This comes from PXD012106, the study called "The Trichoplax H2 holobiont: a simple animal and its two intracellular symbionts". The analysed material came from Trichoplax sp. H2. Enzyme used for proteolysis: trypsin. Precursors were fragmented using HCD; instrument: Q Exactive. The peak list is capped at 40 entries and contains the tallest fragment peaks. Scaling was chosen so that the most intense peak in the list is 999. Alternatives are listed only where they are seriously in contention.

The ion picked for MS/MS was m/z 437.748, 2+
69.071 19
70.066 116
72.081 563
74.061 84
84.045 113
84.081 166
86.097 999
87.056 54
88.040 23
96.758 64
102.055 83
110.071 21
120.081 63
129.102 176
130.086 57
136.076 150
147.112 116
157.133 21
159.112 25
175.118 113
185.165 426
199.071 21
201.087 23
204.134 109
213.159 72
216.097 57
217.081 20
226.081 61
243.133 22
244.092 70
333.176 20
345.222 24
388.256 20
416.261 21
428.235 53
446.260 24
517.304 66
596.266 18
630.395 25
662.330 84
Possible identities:
1) VISELEGK - 98%
Modifications: none
Calculated mass: 873.4807 Da
Backbone bonds with an ion: 5 of 7
From protein: Large ribosomal subunit protein P2 (TRIADDRAFT_37976, B3S1V3)
Residues the ladder does not order: V1-I2, S3-E4
Fragment ions: 147.112 y_1, 204.134 y_2, 333.176 y_3, 446.260 y_4, 662.330 y_6, 213.159 b_2, 129.102 y_1-H2O, 130.086 y_1-NH3, 185.165 a_2, 199.071 internal SE-H2O, 217.081 internal SE, 243.133 internal EL, 72.081 imm(V), 84.045 imm(E-H2O), 84.081 imm(K-NH3), 86.097 imm(L/I), 102.055 imm(E)